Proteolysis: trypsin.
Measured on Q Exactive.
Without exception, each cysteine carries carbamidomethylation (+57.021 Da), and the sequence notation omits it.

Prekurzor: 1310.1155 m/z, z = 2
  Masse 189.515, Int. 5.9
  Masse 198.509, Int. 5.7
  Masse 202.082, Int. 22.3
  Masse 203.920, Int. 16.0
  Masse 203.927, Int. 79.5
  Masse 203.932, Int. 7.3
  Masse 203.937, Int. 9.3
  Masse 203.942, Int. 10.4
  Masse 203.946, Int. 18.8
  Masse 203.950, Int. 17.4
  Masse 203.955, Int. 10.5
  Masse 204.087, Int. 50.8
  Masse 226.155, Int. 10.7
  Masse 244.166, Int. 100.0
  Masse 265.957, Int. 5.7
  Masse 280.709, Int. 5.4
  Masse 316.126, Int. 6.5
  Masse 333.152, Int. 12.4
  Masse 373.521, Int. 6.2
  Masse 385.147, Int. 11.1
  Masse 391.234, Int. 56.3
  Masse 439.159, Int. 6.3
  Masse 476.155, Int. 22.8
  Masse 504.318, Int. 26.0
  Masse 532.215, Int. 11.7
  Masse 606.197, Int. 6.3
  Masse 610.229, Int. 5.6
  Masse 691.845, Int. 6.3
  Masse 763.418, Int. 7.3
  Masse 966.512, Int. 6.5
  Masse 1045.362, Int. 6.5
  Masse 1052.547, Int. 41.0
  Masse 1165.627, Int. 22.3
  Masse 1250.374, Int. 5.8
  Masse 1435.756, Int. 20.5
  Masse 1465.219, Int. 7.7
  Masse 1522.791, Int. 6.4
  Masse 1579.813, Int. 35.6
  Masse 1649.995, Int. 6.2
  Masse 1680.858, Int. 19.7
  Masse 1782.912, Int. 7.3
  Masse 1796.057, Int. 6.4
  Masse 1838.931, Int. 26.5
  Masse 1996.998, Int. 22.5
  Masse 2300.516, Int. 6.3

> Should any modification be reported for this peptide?
Modifications to report: none.

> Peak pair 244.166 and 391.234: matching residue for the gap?
The separation is 147.068, consistent with phenylalanine (F) at residue mass 147.068.

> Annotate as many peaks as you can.
b2: 202.082
y2-H2O: 226.155
y2: 244.166
b3: 316.126
y3: 391.234
b4: 476.155
y4: 504.318
b5-NH3: 606.197
y6: 763.418
y9: 1052.547
y10: 1165.627
y13: 1435.756
y14: 1522.791
y15: 1579.813
y16: 1680.858
y18: 1838.931
y20: 1996.998

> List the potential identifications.
1. SNNCFSAGTTGSGNVISTTCVLFPK (confident, 99%)